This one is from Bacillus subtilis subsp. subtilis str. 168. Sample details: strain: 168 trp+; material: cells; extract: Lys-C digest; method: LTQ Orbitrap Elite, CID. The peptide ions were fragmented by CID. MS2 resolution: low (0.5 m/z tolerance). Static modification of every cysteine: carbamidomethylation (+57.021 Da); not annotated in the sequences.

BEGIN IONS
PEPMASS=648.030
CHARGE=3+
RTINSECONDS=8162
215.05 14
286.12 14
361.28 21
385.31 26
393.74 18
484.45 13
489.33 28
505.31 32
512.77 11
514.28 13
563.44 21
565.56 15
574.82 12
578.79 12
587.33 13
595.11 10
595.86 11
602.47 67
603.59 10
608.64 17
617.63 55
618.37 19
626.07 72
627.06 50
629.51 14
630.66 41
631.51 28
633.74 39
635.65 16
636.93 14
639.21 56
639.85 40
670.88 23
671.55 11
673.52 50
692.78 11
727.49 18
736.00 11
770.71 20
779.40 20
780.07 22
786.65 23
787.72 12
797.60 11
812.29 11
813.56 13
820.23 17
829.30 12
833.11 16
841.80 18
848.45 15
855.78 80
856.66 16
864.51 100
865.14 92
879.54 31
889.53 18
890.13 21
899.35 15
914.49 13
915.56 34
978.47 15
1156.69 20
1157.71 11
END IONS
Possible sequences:
1. TIAVSDPETIELAIQTLK - 99%
Monoisotopic mass: 1941.0670 Da | Bonds covered: 13 of 17 | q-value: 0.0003 | Source protein: Malonyl CoA-acyl carrier protein transacylase (fabD, P71019) | Taxon: Bacillus subtilis | Measured neutral mass: 1941.068 Da | Stretches of unproven order: T1-I2, P7-E8, T16-K18
Identified fragments: y3 361.28 | b4 385.31 | y4 489.33 | b10-H2O²⁺ 505.31 | b10²⁺ 514.28 | y10²⁺ 565.56 | b11²⁺ 578.79 | b6 587.33 | y5 602.47 | y5+i 603.59 | b12²⁺ 635.65 | b13²⁺ 670.88 | y6 673.52 | y13²⁺ 736.00 | y14²⁺ 779.40 | y7 786.65 | y7+i 787.72 | b8 813.56 | y15²⁺ 829.30 | b16-H2O²⁺ 833.11 | y16²⁺ 864.51 | b17-H2O²⁺ 889.53 | b9 914.49 | y8 915.56 | b11 1156.69 | b11+i 1157.71